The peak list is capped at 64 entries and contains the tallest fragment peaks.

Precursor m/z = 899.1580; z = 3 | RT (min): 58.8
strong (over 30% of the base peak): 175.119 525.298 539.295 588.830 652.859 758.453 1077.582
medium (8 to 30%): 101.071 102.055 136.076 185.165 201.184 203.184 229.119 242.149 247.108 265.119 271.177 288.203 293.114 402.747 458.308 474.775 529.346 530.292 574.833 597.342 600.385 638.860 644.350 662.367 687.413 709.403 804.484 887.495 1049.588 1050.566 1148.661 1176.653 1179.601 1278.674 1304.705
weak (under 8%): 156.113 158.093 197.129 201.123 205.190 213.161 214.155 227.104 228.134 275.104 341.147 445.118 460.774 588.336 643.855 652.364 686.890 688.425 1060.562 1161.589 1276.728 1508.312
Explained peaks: 101.07 imm. Q, 102.06 imm. E, 136.08 imm. Y, 158.09 y1-NH3, 175.12 y1, 185.17 internal LV-CO, 201.12 internal EV-CO, 213.16 internal LV, 214.16 internal QL-CO, 228.13 internal VQ, 229.12 internal EV, 242.15 internal QL, 265.12 internal EY-CO, 271.18 y2-NH3, 275.10 internal EY-H2O, 288.20 y2, 293.11 internal EY, 402.75 b4²⁺, 458.31 y4, 474.78 b6²⁺, 529.35 y5, 530.29 b7-H2O²⁺, 539.30 b7²⁺, 588.83 b8²⁺, 600.39 y6, 643.86 b9-H2O²⁺, 644.35 b9-NH3²⁺, 652.86 b9²⁺, 687.41 y7, 688.43 y7 iso1, 709.40 b10²⁺, 758.45 y8, 804.48 b4, 887.50 y9, 1049.59 a7, 1050.57 y10, 1060.56 b7-NH3, 1077.58 b7, 1148.66 a8, 1161.59 y11-H2O, 1176.65 b8, 1179.60 y11, 1276.73 a9, 1278.67 y12, 1304.71 b9
Best match: (itraq8)-TRLEGSEVQLVEYEASAAGLIR
Conf.: 99%
Monoisotopic mass: 2694.4495 Da | Cleavages seen: 16 of 21 | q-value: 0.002 | Termini: one end was not made by the enzyme | Order not fixed by the main ion series: T1-E4, G5-S6, G19-L20

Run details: Material from Rattus rattus was analysed. Digested with trypsin. Run on LTQ Orbitrap Velos, fragmented with HCD.